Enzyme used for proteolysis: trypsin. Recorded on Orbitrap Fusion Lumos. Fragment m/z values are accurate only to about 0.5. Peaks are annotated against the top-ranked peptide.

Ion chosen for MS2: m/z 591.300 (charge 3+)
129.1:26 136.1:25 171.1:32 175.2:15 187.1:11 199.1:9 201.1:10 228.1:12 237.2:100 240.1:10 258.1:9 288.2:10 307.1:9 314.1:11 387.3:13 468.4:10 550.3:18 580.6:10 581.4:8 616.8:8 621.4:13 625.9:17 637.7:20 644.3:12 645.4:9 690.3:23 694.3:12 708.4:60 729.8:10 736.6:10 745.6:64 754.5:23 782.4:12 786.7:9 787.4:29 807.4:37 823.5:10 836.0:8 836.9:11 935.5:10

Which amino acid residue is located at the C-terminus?
Arginine, written R.

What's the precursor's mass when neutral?
The calculation (m/z − 1.00728) × 3 returns 1770.878 Da.

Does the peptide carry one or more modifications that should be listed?
No, nothing to report.

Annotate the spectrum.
[(175.2, "y1"), (288.2, "y2"), (387.3, "y3"), (550.3, "y4"), (621.4, "y5"), (708.4, "y6"), (807.4, "y7"), (935.5, "y8"), (468.4, "y8 2+"), (625.9, "y11 2+"), (754.5, "y13 2+"), (836.0, "y14 2+"), (616.8, "y11-H2O 2+"), (745.6, "y13-H2O 2+"), (237.2, "a2"), (136.1, "immonium Y")]

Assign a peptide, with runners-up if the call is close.
TYQEEGEKVSAYVLR - 99%

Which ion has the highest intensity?
The peak at m/z 237.2 comes from a2, that is, the first 2 residues (TY), charge 1+, minus CO.

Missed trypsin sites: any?
1, after K8.

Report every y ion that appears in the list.
y1, y2, y3, y4, y5, y6, y7, y8, y11, y13 and y14.